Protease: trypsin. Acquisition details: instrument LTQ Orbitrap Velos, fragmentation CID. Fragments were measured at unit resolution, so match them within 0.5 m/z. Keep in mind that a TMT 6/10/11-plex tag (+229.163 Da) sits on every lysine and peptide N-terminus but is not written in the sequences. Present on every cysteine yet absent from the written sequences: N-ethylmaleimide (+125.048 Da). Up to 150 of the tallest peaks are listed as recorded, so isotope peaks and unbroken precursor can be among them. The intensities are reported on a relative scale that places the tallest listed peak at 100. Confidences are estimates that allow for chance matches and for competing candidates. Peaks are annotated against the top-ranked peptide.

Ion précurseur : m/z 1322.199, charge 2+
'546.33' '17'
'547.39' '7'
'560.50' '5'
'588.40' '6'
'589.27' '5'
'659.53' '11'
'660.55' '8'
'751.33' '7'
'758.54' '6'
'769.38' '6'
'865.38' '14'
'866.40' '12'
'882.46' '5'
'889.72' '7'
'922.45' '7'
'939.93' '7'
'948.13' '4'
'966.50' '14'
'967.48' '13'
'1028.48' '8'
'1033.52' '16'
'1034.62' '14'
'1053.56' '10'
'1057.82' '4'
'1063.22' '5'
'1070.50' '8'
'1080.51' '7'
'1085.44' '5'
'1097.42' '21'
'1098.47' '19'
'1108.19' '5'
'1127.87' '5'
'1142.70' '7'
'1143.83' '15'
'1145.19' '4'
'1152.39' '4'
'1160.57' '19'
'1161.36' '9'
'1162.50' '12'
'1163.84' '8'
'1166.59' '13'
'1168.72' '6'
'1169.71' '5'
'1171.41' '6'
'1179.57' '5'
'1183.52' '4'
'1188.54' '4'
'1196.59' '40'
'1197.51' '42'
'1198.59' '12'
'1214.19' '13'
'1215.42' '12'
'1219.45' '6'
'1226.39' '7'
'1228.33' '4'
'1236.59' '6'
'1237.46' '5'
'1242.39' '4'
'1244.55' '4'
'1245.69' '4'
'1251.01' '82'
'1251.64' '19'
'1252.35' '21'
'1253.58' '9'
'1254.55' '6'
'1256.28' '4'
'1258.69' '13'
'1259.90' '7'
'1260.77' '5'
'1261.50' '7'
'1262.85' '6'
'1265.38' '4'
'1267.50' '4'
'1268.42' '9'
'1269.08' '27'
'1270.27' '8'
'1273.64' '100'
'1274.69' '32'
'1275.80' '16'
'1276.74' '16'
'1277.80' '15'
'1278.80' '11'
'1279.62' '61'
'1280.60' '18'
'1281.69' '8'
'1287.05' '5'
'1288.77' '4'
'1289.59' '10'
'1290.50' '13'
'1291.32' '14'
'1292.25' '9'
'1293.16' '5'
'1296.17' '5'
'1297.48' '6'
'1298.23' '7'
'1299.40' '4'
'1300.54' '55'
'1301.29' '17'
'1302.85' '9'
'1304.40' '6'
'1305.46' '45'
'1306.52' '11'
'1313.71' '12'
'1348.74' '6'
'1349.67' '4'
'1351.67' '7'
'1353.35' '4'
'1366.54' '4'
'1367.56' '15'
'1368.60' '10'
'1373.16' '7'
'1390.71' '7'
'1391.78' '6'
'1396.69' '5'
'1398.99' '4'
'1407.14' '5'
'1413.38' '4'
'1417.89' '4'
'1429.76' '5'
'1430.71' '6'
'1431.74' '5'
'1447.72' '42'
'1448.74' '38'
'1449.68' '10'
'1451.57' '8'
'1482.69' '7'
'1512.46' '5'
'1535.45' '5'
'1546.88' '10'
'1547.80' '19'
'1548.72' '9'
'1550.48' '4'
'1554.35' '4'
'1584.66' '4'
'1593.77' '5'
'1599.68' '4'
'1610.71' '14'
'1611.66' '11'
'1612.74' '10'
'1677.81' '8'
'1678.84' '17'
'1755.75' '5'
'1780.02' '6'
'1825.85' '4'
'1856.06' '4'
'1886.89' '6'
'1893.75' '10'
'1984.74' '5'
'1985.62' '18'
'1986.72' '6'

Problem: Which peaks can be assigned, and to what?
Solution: 546.33 -> y3+, 659.53 -> y4+, 758.54 -> y5+, 1033.52 -> y8+, 1162.50 -> y9+, 1276.74 -> y10+, 1390.71 -> y11+, 1447.72 -> y12+, 1546.88 -> y13+, 1677.81 -> y14+, 1028.48 -> y17++, 588.40 -> b4+, 751.33 -> b5+, 865.38 -> b6+, 966.50 -> b7+, 1097.42 -> b8+, 1196.59 -> b9+, 1367.56 -> b11+, 1610.71 -> b13+, 1258.69 -> y10-H2O+, 1429.76 -> y12-H2O+, 1430.71 -> y12-NH3+, 1080.51 -> b8-NH3+, 1179.57 -> b9-NH3+, 1236.59 -> b10-NH3+, 1593.77 -> b13-NH3+, 547.39 -> y3+ M+1, 1237.46 -> b10-NH3+ M+1, 1277.80 -> y10+ M+1, 1368.60 -> b11+ M+1, 1391.78 -> y11+ M+1, 1431.74 -> y12-NH3+ M+1, 1448.74 -> y12+ M+1, 1611.66 -> b13+ M+1

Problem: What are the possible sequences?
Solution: LTGSYNTMVGNNEGSMVLGLK [99%]

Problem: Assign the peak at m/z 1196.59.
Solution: The signal at m/z 1196.59 is annotated b9+: the first 9 residues (LTGSYNTMV), charge 1+.